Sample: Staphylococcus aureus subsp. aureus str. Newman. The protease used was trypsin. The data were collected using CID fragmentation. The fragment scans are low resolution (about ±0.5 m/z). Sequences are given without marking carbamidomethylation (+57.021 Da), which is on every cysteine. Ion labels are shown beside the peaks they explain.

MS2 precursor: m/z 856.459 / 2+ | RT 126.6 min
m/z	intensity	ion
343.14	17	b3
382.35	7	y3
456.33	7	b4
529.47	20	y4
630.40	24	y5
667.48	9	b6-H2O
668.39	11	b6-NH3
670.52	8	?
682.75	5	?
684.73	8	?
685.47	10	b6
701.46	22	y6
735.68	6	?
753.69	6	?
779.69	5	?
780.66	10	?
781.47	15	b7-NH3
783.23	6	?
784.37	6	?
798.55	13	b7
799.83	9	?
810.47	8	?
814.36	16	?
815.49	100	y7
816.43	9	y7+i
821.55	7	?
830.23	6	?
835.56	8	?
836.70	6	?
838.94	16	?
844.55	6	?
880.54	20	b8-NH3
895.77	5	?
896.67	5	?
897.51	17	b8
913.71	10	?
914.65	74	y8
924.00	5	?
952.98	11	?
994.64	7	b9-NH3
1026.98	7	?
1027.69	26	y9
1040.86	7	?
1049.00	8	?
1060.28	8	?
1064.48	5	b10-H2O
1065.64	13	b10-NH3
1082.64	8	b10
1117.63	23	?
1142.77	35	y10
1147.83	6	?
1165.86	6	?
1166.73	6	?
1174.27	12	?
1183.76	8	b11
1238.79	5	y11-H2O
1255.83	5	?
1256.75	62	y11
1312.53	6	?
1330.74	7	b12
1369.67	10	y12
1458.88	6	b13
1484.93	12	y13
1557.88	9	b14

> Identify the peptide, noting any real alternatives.
INDINDLVNATFQVK[+8.0142] (high)

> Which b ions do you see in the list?
b3, b4, b6, b7, b8, b10, b11, b12, b13 and b14.

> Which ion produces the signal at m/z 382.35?
m/z 382.35, ion y3, the last 3 residues (QVK), charge 1+.

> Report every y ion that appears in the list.
y3, y4, y5, y6, y7, y8, y9, y10, y11, y12 and y13.

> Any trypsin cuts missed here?
None were missed.